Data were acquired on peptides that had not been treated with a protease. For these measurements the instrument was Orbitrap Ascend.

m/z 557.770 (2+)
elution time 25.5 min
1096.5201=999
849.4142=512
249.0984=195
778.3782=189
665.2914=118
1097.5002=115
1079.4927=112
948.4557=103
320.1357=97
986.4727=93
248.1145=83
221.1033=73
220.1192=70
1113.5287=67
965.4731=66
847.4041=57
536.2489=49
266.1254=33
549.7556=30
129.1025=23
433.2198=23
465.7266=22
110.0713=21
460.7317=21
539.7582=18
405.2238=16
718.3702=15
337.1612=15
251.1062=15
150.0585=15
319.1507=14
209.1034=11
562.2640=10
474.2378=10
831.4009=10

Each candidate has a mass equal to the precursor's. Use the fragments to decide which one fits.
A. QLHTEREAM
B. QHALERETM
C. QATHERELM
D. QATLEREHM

Answer: B

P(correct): 99%
Annotated peaks:
110.07 → imm(H)
150.06 → y1
209.10 → int(HA)
248.11 → b2-H2O
249.10 → b2-NH3
251.11 → y2
266.13 → b2
319.15 → b3-H2O
320.14 → b3-NH3
337.16 → b3
433.22 → b4-NH3
474.24 → b8-H2O²⁺
536.25 → y4
562.26 → b5-NH3
665.29 → y5
718.37 → b6-NH3
778.38 → y6
831.40 → y7-H2O
847.40 → b7-NH3
849.41 → y7
948.46 → b8-NH3
965.47 → b8
986.47 → y8